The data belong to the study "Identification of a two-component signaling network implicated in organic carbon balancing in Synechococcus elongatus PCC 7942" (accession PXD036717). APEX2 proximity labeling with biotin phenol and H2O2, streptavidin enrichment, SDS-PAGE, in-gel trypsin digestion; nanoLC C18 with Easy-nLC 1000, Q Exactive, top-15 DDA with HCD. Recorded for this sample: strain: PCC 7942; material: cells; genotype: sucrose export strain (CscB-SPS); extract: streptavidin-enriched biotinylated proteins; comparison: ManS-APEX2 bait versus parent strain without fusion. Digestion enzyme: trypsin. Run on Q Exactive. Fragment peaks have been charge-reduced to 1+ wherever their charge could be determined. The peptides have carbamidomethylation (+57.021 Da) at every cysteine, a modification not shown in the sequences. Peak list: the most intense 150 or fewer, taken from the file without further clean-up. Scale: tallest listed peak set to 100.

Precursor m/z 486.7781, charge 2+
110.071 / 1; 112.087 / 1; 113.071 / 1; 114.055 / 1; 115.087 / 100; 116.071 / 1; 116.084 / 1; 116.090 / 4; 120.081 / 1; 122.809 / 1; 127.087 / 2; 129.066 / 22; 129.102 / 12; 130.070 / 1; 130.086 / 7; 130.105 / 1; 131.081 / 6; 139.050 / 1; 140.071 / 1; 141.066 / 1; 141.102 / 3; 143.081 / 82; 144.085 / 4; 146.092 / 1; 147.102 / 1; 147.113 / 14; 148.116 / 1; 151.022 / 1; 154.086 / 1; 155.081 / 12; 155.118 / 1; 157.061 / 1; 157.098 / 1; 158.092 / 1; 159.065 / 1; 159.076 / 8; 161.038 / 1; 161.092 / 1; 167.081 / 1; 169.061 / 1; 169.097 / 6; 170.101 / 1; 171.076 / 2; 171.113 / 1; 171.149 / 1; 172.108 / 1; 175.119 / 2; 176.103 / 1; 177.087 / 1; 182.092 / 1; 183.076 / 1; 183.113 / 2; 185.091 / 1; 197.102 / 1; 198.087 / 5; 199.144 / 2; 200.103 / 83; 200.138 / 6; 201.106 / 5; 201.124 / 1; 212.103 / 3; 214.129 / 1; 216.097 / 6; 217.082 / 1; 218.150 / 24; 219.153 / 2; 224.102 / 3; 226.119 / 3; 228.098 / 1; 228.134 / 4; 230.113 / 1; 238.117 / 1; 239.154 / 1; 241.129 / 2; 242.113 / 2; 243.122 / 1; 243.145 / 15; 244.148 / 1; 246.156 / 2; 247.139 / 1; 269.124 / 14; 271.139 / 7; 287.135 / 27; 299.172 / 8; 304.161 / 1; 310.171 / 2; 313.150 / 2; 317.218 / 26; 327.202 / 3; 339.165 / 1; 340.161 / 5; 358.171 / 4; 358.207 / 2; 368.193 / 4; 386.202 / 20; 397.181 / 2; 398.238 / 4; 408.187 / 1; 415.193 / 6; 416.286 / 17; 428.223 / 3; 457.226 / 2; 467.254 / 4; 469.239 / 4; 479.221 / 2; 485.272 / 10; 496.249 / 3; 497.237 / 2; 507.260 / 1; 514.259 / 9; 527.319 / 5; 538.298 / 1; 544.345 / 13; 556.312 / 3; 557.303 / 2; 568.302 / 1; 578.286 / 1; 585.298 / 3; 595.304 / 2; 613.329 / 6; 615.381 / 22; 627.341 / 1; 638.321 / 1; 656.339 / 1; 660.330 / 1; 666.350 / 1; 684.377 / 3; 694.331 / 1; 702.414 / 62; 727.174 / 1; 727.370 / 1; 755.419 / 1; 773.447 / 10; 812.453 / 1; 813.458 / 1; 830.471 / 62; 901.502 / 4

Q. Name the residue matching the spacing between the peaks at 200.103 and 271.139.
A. Measured gap 71.036 versus residue mass 71.037: a match to alanine (A).

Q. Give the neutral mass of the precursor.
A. By the relation M = (m/z − 1.00728) × 2, M is 971.542 Da.

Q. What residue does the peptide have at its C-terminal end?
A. Lysine, i.e. K.

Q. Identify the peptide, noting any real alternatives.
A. AAGASAQVVAK
Reliability: near certain, 99%

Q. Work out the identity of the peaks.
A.
  115.087 a2
  116.090 a2 isotope
  129.066 int(AG)
  129.102 y1-H2O
  130.070 int(AG) isotope
  130.086 y1-NH3
  130.105 y1-H2O isotope
  131.081 int(AS-CO)
  141.066 int(AS-H2O)
  143.081 b2
  144.085 b2 isotope
  147.113 y1
  148.116 y1 isotope
  159.076 int(AS)
  171.113 int(VA)
  171.149 int(VV-CO)
  172.108 a3
  182.092 b3-H2O
  198.087 int(GAS-H2O)
  199.144 int(VV)
  200.103 b3
  200.138 y2-H2O
  201.106 b3 isotope
  201.124 y2-NH3
  212.103 int(ASA-H2O)
  216.097 int(GAS)
  218.150 y2
  219.153 y2 isotope
  228.134 int(QV)
  230.113 int(ASA)
  243.145 a4
  244.148 a4 isotope
  269.124 int(SAQ-H2O)
  271.139 b4
  287.135 int(SAQ)
  299.172 int(AQV)
  317.218 y3
  327.202 int(QVV)
  340.161 b5-H2O
  358.171 b5
  386.202 int(SAQV)
  398.238 int(AQVV)
  416.286 y4
  527.319 y5-NH3
  544.345 y5
  615.381 y6
  638.321 b8-H2O
  656.339 b8
  702.414 y7
  773.447 y8
  830.471 y9
  901.502 y10